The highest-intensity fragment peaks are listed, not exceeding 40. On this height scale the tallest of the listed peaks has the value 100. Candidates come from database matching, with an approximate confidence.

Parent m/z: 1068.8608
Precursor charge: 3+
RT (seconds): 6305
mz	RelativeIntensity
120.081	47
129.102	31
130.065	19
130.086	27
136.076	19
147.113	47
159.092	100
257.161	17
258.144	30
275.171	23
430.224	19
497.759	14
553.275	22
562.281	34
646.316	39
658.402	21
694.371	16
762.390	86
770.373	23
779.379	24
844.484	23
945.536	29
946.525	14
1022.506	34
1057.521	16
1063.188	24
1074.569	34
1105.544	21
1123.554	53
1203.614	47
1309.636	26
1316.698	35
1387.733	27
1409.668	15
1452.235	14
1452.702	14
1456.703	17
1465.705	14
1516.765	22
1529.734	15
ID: SFRVASNPYTWFTMEALEETWRNLQK
Probability correct: 99%
Intensity explained: 91% | Bonds covered: 17 of 25 | Protein: Spectrin alpha chain, non-erythrocytic 1 (Sptan1, P16546) | Residues: 2159-2184 | Taxon: Mus musculus | Neutral mass: 3203.561 Da | Residues the ladder does not order: S1-N7, R22-L24
Fragment matches: 120.081 imm F, 129.102 y1-H2O, 130.086 y1-NH3, 136.076 imm Y, 147.113 y1, 159.092 imm W, 257.161 y2-H2O, 258.144 y2-NH3, 275.171 y2, 430.224 b8²⁺, 553.275 b10-H2O²⁺, 562.281 b10²⁺, 646.316 b11-H2O²⁺, 658.402 y5, 694.371 y11²⁺, 762.390 b7, 770.373 b13-H2O²⁺, 779.379 b13²⁺, 844.484 y6, 945.536 y7, 1022.506 b9, 1063.188 parent-NH3³⁺, 1074.569 y8, 1105.544 b10-H2O, 1123.554 b10, 1203.614 y9, 1309.636 b11, 1316.698 y10, 1387.733 y11, 1456.703 b12, 1465.705 b24²⁺, 1516.765 y12, 1529.734 b25²⁺

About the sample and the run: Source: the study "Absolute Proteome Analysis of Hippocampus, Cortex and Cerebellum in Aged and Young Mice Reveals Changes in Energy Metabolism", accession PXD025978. The sample was sourced from Mus musculus. Conditions of this sample: strain: C57BL/10J; extract: SDS lysate, MED FASP LysC and trypsin digest. Proteolysis was carried out with trypsin. How were the spectra acquired? On Q Exactive HF, using HCD.